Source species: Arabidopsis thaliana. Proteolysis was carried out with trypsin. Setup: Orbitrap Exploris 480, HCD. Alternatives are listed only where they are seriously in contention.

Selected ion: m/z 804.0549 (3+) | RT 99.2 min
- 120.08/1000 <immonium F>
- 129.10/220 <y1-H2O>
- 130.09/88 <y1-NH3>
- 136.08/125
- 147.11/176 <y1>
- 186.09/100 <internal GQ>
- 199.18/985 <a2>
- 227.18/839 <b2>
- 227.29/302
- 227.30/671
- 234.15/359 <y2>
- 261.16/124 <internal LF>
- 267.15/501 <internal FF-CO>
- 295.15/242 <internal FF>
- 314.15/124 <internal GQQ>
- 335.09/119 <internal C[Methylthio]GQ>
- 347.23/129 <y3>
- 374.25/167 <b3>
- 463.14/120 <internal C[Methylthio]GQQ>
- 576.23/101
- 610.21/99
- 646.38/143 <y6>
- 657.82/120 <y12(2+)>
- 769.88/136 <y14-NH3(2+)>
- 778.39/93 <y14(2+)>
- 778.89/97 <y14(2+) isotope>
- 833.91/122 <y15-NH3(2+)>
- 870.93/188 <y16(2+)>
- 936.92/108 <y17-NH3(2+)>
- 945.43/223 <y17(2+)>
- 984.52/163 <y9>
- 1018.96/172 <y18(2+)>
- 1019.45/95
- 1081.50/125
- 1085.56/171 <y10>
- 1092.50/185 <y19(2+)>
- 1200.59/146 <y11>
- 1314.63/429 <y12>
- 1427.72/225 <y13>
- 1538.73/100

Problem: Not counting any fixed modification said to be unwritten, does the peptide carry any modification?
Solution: Yes; methylthio (MMTS) blocking on C5.

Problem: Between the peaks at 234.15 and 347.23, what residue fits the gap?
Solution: The observed gap, 113.08, agrees with the residue mass of leucine or isoleucine (L/I), 113.08.

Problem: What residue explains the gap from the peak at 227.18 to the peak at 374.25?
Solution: Delta = 147.07; match: phenylalanine (F) (residue mass 147.07).

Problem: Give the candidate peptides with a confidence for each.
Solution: LLFFC[Methylthio]GQQINDTSNHDALLSK (near certain, 99%)

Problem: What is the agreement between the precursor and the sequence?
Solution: Expected m/z 804.0558; deviation -1.2 ppm.

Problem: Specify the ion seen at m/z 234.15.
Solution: m/z 234.15 is identified as y2, representing the last 2 residues (SK), charge 1+.

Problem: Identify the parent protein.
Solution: AT-rich interactive domain-containing protein 4 (ARID4, Q6NQ79), residues 426 to 446 (not unique: other genes encoding it, 3).